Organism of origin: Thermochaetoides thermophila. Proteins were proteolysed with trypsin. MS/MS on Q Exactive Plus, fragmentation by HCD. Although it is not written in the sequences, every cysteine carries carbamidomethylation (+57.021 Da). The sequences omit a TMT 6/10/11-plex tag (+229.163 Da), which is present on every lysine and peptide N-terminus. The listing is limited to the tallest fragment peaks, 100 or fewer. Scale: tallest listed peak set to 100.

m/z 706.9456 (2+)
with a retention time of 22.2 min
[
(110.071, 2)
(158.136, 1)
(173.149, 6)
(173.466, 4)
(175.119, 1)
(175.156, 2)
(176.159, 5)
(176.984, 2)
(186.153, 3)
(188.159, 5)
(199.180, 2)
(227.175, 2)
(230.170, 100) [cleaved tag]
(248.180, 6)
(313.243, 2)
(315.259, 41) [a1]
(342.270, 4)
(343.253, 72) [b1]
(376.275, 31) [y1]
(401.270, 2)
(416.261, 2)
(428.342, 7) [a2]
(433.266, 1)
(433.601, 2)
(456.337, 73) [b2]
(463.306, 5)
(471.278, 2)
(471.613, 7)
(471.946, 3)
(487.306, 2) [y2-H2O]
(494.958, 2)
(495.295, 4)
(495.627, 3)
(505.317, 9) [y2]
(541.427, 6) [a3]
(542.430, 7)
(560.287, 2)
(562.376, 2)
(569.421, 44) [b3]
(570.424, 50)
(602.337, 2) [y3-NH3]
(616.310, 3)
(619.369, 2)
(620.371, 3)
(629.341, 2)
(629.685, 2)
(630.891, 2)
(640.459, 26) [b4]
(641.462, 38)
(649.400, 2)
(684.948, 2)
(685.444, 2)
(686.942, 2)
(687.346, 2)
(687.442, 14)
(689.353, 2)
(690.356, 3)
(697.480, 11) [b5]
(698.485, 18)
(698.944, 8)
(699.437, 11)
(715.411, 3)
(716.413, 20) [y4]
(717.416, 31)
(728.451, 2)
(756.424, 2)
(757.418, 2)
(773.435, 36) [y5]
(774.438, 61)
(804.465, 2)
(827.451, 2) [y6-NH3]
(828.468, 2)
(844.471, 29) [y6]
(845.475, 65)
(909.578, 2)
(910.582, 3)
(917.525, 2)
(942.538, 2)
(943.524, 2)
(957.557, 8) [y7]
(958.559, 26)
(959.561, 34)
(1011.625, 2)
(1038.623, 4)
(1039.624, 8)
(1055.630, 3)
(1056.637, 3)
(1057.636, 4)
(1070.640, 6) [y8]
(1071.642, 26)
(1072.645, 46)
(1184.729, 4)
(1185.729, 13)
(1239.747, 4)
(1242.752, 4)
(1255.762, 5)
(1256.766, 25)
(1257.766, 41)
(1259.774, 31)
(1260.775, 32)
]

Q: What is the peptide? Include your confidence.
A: ILIAGPNEK
Conf.: 0.99
Runners-up: none found

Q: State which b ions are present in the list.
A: b1, b2, b3, b4 and b5.

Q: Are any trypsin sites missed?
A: No site was missed.